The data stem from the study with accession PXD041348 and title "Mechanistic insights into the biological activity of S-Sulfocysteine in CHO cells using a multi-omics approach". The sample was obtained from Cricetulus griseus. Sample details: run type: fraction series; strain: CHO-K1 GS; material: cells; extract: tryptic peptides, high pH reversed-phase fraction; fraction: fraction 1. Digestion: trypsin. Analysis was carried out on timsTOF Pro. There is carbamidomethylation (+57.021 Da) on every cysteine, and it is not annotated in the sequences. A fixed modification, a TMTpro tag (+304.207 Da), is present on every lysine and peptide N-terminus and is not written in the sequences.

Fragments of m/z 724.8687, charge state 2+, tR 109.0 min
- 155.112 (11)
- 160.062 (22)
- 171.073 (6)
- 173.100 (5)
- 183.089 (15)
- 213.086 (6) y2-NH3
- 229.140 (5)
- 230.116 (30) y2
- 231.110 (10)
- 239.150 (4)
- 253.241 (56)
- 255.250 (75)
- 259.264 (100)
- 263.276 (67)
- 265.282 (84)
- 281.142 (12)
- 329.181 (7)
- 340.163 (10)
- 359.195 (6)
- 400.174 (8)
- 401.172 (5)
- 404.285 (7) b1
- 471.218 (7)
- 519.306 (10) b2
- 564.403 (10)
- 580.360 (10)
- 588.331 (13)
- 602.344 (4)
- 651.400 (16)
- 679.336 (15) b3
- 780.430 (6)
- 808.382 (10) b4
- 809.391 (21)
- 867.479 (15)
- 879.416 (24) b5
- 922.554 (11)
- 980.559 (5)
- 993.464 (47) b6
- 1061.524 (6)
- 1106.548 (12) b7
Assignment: VDCEANLIPN
Confidence: secure, 99%
Other contenders: nothing close
Monoisotopic mass: 1447.7302 Da
Explained intensity: 20%
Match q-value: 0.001
Precursor neutral mass: 1447.723 Da